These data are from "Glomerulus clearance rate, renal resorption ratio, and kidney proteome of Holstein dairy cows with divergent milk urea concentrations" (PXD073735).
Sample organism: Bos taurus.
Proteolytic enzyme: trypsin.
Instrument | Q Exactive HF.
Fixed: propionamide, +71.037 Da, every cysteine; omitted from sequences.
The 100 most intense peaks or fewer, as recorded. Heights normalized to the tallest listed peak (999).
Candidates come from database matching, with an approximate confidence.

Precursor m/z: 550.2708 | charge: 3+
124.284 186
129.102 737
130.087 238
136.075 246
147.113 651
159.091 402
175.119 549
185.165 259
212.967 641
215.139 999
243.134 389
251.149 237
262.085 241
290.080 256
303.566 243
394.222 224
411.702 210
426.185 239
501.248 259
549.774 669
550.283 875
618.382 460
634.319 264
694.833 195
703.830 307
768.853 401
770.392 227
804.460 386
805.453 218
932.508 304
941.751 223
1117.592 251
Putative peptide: LEDCGQQWTELKK
P(correct): 0.99
Molecular formula: C71H113N19O24S
Calculated mass: 1647.7927 Da
Matched intensity: 48%
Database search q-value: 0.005
From protein: 5-hydroxyisourate hydrolase (URAH, A0A3Q1MKT2)
Location: 200-212
Peak labels: 129.102 y1-H2O, 130.087 y1-NH3, 147.113 y1, 159.091 Imm-W, 215.139 a2, 243.134 b2, 262.085 internal-DC-CO, 290.080 internal-DC, 394.222 y6-NH3²⁺, 618.382 y5, 694.833 y11-H2O²⁺, 804.460 y6, 932.508 y7, 1117.592 y9